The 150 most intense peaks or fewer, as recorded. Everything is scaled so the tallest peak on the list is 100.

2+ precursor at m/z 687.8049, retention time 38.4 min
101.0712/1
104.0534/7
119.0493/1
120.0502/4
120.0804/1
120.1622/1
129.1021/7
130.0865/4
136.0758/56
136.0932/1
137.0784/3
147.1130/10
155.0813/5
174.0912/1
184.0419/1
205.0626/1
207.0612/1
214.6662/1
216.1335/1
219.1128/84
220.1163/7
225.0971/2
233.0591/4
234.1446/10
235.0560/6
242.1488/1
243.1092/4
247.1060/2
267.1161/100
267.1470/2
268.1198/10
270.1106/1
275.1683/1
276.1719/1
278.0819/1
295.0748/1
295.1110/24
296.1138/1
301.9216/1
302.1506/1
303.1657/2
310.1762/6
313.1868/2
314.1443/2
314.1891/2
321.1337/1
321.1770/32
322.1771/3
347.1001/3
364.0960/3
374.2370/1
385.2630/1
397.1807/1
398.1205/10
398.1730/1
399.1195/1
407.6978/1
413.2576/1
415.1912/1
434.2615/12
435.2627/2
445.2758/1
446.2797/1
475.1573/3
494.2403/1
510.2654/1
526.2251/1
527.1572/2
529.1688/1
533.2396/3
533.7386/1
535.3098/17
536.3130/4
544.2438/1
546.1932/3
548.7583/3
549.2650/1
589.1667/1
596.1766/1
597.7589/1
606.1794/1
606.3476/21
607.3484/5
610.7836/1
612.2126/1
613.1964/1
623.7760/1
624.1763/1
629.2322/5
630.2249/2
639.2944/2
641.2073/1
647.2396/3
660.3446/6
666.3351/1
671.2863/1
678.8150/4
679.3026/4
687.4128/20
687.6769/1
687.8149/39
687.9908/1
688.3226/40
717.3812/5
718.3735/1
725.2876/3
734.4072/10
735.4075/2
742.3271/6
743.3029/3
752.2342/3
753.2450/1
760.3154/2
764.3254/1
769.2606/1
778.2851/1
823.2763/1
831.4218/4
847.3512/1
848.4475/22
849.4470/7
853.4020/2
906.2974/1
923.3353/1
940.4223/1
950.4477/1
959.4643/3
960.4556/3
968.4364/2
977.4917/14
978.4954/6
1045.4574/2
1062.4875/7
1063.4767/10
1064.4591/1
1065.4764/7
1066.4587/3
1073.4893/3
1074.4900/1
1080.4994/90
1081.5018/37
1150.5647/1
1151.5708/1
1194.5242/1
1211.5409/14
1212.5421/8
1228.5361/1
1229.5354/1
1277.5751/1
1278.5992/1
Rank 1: YMCENQATISSK (confidence 0.99)
Elemental formula: C56H91N15O21S2
Calculated monoisotopic mass: 1373.5955 Da
Precursor mass error: -0.2 ppm
Explained intensity: 64%
Cleavages seen: 11 of 11
Observed mass: 1373.595 Da
Stretches of unproven order: none
Annotated peaks: 101.07 imm(Q); 104.05 imm(M); 129.10 y1-H2O; 130.09 y1-NH3; 136.08 imm(Y); 137.08 imm(Y)+i; 147.11 y1; 205.06 internal-CE-CO; 207.06 internal-MC-CO; 216.13 y2-H2O; 233.06 internal-CE; 234.14 y2; 235.06 internal-MC; 243.11 internal-NQ; 267.12 a2; 268.12 a2+i; 295.11 b2; 296.11 b2+i; 303.17 y3-H2O; 314.14 internal-NQA; 321.18 y3; 322.18 y3+i; 347.10 internal-CEN; 398.12 b3; 415.19 internal-NQAT; 434.26 y4; 435.26 y4+i; 475.16 internal-CENQ; 535.31 y5; 536.31 y5+i; 597.76 y11-NH3^2; 606.35 y6; 607.35 y6+i; 624.18 b5-NH3; 641.21 b5; 717.38 y7-NH3; 734.41 y7; 735.41 y7+i; 752.23 b6-NH3; 769.26 b6; 823.28 b7-NH3; 831.42 y8-NH3; 848.45 y8; 849.45 y8+i; 923.34 b8-H2O; 960.46 y9-NH3; 977.49 y9; 978.50 y9+i; 1062.49 y10-H2O; 1063.48 y10-NH3; 1080.50 y10; 1081.50 y10+i; 1194.52 y11-NH3; 1211.54 y11; 1212.54 y11+i

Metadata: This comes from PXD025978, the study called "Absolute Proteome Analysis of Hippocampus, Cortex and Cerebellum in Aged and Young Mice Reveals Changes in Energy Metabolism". Sample organism: Mus musculus. The proteins were cleaved with trypsin. Mass spectrometer: Q Exactive HF. Fragmentation method: HCD.